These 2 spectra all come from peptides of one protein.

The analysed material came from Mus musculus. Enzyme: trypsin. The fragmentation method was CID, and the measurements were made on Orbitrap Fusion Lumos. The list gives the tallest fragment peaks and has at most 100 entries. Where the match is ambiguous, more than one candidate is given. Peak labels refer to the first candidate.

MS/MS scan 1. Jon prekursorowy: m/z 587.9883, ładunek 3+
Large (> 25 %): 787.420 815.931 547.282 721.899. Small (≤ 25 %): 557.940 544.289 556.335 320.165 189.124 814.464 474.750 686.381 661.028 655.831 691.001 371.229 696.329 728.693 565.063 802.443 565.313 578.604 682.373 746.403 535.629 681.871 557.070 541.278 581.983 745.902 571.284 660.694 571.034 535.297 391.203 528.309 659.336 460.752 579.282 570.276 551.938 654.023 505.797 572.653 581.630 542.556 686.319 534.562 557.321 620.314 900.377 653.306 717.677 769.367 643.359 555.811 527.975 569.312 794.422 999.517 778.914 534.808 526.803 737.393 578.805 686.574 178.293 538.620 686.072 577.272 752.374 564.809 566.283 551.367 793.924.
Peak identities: y2 at 189.124 | y3 at 320.165 | y4 at 391.203 | b9++ at 474.750 | y10++ at 505.797 | y15+++ at 535.297 | y15+++ 13C at 535.629 | prec-H2O+++ at 581.983 | y13++ at 681.871 | y13++ 13C at 682.373 | b13++ at 686.381 | b14++ at 721.899 | y14-NH3++ at 737.393 | y14++ at 745.902 | y14++ 13C at 746.403 | b7 at 752.374 | b15-NH3++ at 778.914 | b15++ at 787.420 | y15-NH3++ at 793.924 | y15-NH3++ 13C at 794.422 | y15++ at 802.443 | y8 at 814.464 | b16++ at 815.931
Peptide: SALQSHQPVARPVAMGL (prob. 99%)

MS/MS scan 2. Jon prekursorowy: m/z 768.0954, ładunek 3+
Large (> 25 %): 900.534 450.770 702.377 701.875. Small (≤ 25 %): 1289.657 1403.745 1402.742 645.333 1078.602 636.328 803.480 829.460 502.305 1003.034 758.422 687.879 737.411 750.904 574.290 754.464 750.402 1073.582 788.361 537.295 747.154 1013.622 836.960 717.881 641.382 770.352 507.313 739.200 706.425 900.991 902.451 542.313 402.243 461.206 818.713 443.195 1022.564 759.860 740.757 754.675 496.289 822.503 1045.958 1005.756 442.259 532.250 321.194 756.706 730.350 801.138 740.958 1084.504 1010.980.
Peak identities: y7++ at 402.243 | y8-NH3++ at 442.259 | y8++ at 450.770 | int. PFSE at 461.206 | y4 at 496.289 | b5 at 502.305 | y9++ at 507.313 | int. PPPIH at 542.313 | int. PFSEL at 574.290 | int. PPPIHV at 641.382 | y6 at 706.425 | y13++ at 737.411 | b7 at 758.422 | y7 at 803.480 | b8 at 829.460 | y15++ at 836.960 | y8 at 900.534 | y16++ at 900.991 | y18++ at 1003.034 | y9 at 1013.622 | b10 at 1073.582 | b20++ at 1078.602 | b12 at 1289.657 | b13 at 1402.742 | b13 13C at 1403.745
Peptide: ALIGFQQAPFSELPPPIHVLQ (prob. 99%)

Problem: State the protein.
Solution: PHD and RING finger domain-containing protein 1 (Phrf1, A6H619).